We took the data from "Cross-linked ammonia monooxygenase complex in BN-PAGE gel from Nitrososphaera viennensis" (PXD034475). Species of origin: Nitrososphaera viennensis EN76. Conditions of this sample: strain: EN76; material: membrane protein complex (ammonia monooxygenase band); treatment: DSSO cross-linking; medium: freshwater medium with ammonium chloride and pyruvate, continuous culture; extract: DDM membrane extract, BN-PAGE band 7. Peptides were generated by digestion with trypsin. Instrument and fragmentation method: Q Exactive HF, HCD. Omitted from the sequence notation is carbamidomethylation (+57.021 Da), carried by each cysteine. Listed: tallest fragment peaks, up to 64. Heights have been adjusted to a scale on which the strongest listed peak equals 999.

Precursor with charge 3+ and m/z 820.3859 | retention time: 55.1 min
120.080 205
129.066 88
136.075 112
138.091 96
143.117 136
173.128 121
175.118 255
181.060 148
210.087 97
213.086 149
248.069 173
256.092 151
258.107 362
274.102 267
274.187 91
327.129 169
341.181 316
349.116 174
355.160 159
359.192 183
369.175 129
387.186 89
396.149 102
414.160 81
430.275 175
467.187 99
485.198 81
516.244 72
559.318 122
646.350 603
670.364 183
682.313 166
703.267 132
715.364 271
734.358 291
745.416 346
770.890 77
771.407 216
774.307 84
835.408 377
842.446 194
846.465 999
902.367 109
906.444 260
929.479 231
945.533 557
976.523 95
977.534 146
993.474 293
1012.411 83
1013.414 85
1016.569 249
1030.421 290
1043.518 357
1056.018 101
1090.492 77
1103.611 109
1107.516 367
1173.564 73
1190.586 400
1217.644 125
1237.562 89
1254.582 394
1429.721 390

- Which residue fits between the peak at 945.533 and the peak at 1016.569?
  The difference is 71.036, which corresponds to alanine (A), residue mass 71.037.

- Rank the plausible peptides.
  SCTPAGEAGAQPDNSAVTVSEGVVR [near certain, 99%]

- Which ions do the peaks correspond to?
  [(846.465, "y8"), (646.350, "y6"), (945.533, "y9"), (1429.721, "y14"), (258.107, "AGE internal"), (745.416, "y7"), (1030.421, "b11"), (715.364, "y14^2"), (274.102, "SEG internal"), (175.118, "y1"), (1016.569, "y10"), (359.192, "SAVT internal"), (430.275, "y4"), (349.116, "b3"), (248.069, "b2"), (327.129, "PDN internal"), (355.160, "PAGE internal"), (256.092, "SEG-18 internal"), (213.086, "PD internal"), (703.267, "b7"), (1217.644, "y12"), (559.318, "y5"), (902.367, "b10"), (1103.611, "y11"), (1056.018, "y22^2"), (274.187, "y2"), (129.066, "AG internal"), (1013.414, "b11-18 isotope"), (774.307, "b8"), (1012.411, "b11-18"), (414.160, "PDNS internal"), (485.198, "PDNSA internal")]

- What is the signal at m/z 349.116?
  Peak m/z 349.116 -> b3: the first 3 residues (SCT), charge 1+.

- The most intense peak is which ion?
  The identity of the m/z 846.465 peak is y8: the last 8 residues (TVSEGVVR), charge 1+.

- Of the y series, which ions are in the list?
  y1, y2, y4, y5, y6, y7, y8, y9, y10, y11, y12, y14 and y22.